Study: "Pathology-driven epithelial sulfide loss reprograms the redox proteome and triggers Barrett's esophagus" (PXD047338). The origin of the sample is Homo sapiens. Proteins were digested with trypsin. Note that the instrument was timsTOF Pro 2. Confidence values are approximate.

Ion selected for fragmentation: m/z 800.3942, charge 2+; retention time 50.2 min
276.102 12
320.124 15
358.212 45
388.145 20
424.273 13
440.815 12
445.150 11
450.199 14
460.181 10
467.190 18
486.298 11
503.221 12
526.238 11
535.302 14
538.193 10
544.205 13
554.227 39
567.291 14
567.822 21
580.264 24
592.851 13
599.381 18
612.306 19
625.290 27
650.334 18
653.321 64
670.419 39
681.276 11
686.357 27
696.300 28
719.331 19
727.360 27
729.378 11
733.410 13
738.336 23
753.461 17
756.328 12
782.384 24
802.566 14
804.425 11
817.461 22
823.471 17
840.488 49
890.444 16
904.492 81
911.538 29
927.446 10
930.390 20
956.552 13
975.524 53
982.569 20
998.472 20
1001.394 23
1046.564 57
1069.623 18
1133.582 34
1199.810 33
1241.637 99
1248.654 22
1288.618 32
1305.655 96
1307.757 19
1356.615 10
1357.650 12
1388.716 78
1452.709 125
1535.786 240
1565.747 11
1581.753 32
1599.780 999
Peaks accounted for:
| m/z | ion |
|---|---|
| 358.212 | y3+ |
| 486.298 | y4+ |
| 599.381 | y5+ |
| 670.419 | y6+ |
| 817.461 | y7+ |
| 904.492 | y8+ |
| 975.524 | y9+ |
| 1046.564 | y10+ |
| 1133.582 | y11+ |
| 567.291 | y11++ |
| 1305.655 | y13+ |
| 653.321 | y13++ |
| 1452.709 | y14+ |
| 467.190 | b4+ |
| 554.227 | b5+ |
| 696.300 | b7+ |
| 1001.394 | b10+ |
| 1356.615 | b13+ |
| 753.461 | y7-CH4SO+ |
| 840.488 | y8-CH4SO+ |
| 982.569 | y10-CH4SO+ |
| 535.302 | y11-CH4SO++ |
| 1241.637 | y13-CH4SO+ |
| 1288.618 | y13-NH3+ |
| 1388.716 | y14-CH4SO+ |
| 1599.780 | precursor+ |
| 320.124 | internal FGD |
Proposed peptide: FFGDSAASM[+15.9949]AIKNPK (confident)
Elemental formula: C71H110N18O22S; Share of listed intensity explained: 68%; Cleavages seen: 12 of 14; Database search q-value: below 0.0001; Protein: Hypoxia up-regulated protein 1 (HYOU1, Q9Y4L1); Organism: Homo sapiens